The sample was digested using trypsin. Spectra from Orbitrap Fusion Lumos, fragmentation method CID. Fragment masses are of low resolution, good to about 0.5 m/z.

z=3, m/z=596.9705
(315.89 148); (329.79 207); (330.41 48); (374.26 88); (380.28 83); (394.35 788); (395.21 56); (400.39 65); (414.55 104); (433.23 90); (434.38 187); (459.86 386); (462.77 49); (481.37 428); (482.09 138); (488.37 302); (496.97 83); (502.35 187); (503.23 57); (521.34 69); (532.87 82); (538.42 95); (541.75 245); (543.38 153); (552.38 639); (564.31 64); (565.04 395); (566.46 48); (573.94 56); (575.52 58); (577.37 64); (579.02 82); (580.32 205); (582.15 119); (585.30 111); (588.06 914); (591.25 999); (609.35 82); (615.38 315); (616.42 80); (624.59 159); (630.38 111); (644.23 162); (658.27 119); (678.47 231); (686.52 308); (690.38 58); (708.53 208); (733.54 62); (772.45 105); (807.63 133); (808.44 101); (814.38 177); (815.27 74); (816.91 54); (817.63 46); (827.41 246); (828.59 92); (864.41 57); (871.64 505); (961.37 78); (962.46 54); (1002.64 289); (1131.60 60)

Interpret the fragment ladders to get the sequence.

The neutral mass is 1787.890 Da for the 3+ precursor at m/z 596.9705.

y ladder from the C-terminus, baseline water + proton = 19.018:
y ion 374.26: +355.24 = a gap of unknown composition
y ion 502.35: +128.09 = Q
y ion 615.38: +113.03 = L/I
y ion 686.52: +71.14 = A
y ion 871.64: +185.12 = a gap consistent with A + N, or G + Q
y ion 1002.64: +131.00 = M
y ion 1131.60: +128.96 = E
Delta mass, final y ion to intact peptide (MH+): 657.30 = a gap of unknown composition

b series (read from the N-terminus; start 1.007, a proton):
b1 434.38: +433.37 = E with the terminal +304.21
b2 521.34: +86.96 = S

From b 521.34, y 1131.60 and the neutral mass: 136.96 = H

So far the sequence reads [TMTpro]-ESHEM<gap 185.12>ALQ<gap 355.24>, with masses in place of the unread parts. L = Leu or Ile.

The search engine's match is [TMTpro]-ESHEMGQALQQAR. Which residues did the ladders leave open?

185.12: GQ, 185.080 by calculation
355.24: QAR, 355.197 by calculation
The whole peptide comes to 1787.891 Da, against 1787.890 measured.

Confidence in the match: 0.99
Identified fragments: 374.26 is y3 | 502.35 is y4 | 615.38 is y5 | 686.52 is y6 | 871.64 is y8 | 1002.64 is y9 | 1131.60 is y10 | 566.46 is y10(2+) | 678.47 is y12(2+) | 434.38 is b1 | 521.34 is b2 | 329.79 is b3(2+) | 394.35 is b4(2+) | 459.86 is b5(2+) | 488.37 is b6(2+) | 552.38 is b7(2+) | 588.06 is b8(2+) | 708.53 is b10(2+) | 772.45 is b11(2+) | 543.38 is b7-18(2+) | 579.02 is b8-18(2+) | 630.38 is a3 | 591.25 is p-18(3+) | 503.23 is y4 13C | 616.42 is y5 13C